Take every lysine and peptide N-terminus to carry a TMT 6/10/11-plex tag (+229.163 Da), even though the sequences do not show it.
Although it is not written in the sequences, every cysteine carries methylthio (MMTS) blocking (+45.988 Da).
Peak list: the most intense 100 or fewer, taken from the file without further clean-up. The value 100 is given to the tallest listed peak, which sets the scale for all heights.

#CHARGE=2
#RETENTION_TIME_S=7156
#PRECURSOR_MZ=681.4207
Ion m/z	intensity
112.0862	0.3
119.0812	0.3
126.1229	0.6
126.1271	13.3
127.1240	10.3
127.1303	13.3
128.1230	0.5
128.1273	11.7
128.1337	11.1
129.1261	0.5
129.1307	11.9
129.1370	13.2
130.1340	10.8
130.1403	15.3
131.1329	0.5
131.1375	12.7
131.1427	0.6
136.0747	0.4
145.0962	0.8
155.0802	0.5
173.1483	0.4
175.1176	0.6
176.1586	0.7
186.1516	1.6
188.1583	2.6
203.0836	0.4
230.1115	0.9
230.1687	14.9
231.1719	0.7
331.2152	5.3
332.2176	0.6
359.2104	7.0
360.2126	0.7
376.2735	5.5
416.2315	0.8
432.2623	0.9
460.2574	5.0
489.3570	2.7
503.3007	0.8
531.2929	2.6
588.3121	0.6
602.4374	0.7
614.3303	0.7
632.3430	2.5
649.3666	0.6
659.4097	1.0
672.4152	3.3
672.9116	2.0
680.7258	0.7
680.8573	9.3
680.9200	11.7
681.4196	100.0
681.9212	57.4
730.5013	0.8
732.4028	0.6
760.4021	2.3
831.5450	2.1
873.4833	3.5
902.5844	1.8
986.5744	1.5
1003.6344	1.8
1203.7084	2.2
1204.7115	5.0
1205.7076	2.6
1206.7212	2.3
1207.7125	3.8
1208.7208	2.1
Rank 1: ETARWIK
Probability correct: 0.30
Other possibilities: ETARWLK, 0.30; DLSSQLLK, 0.15
Observed mass: 1360.827 Da
Fragment assignments under the best match:
  112.0862 Imm-R-NH3
  126.1229 reporter ion
  126.1271 reporter ion
  127.1240 reporter ion
  127.1303 reporter ion
  128.1230 reporter ion
  128.1273 reporter ion
  128.1337 reporter ion
  129.1261 reporter ion
  129.1307 reporter ion
  129.1370 reporter ion
  130.1340 reporter ion
  130.1403 reporter ion
  131.1329 reporter ion
  131.1375 reporter ion
  131.1427 reporter ion
  230.1687 cleaved tag
  231.1719 cleaved tag+i
  331.2152 a1
  332.2176 a1+i
  359.2104 b1
  360.2126 b1+i
  376.2735 y1
  432.2623 a2
  460.2574 b2
  489.3570 y2
  503.3007 a3
  531.2929 b3
  672.4152 p-H2O(2+)
  672.9116 p-H2O(2+)+i
  681.4196 p(2+)
  681.9212 p(2+)+i
  831.5450 y4
  873.4833 b5
  902.5844 y5
  986.5744 b6
  1003.6344 y6

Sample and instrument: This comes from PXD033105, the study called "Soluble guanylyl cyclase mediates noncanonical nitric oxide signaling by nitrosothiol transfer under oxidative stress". Organisms in this study: Mus musculus and Rattus norvegicus. The proteins underwent trypsin digestion. Data acquired on Q Exactive HF.